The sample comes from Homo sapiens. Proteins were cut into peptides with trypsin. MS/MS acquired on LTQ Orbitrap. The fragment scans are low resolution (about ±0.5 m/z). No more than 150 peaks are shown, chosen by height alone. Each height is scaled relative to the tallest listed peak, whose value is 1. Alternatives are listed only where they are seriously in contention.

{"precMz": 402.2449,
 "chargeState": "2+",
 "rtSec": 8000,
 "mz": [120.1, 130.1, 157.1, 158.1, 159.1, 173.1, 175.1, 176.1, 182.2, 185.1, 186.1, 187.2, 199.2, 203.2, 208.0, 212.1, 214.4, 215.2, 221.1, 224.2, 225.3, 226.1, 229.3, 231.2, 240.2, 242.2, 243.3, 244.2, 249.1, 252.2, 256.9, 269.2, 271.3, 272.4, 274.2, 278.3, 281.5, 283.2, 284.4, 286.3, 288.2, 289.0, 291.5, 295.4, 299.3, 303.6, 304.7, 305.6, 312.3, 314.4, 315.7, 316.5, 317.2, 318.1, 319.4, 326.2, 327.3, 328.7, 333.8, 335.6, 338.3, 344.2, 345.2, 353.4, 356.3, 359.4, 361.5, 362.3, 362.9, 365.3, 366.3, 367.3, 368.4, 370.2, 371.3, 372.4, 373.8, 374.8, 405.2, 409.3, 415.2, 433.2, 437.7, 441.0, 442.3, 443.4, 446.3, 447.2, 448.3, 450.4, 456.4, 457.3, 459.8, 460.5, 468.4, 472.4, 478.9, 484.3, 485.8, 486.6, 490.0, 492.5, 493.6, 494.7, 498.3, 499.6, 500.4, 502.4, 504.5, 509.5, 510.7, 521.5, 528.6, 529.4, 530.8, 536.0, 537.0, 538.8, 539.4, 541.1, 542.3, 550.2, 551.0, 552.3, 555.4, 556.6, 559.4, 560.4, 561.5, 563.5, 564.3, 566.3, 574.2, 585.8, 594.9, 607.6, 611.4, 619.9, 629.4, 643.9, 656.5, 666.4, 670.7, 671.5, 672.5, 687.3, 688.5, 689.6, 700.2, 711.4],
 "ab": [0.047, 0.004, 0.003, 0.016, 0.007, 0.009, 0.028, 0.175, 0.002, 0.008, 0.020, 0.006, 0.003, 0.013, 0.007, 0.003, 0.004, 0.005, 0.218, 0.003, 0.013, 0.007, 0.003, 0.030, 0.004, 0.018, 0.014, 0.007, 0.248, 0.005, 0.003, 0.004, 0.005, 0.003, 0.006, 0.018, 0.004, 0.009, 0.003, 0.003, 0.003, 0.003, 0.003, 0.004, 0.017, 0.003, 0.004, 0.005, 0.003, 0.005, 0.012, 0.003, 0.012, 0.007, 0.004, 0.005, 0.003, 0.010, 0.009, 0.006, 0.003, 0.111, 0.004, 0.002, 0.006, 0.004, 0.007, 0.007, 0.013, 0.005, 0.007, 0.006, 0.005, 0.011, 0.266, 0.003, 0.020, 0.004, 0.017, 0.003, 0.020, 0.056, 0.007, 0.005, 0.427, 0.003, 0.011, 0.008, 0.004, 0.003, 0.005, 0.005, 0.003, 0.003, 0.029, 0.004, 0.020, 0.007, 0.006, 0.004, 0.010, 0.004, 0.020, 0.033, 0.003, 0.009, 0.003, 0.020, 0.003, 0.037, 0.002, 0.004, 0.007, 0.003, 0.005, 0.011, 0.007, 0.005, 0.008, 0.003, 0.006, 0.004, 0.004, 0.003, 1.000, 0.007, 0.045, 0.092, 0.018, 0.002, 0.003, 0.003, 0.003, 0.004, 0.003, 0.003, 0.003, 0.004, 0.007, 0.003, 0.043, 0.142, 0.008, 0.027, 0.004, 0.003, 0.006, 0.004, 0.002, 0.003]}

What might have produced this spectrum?
FTIAPVR (0.99)

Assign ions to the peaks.
175.1 is y1, 371.3 is y3, 442.3 is y4, 555.4 is y5, 656.5 is y6, 249.1 is b2, 433.2 is b4, 231.2 is b2-18, 344.2 is b3-18, 221.1 is a2, 372.4 is y3 M+1, 443.4 is y4 M+1

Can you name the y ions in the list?
y1, y3, y4, y5 and y6.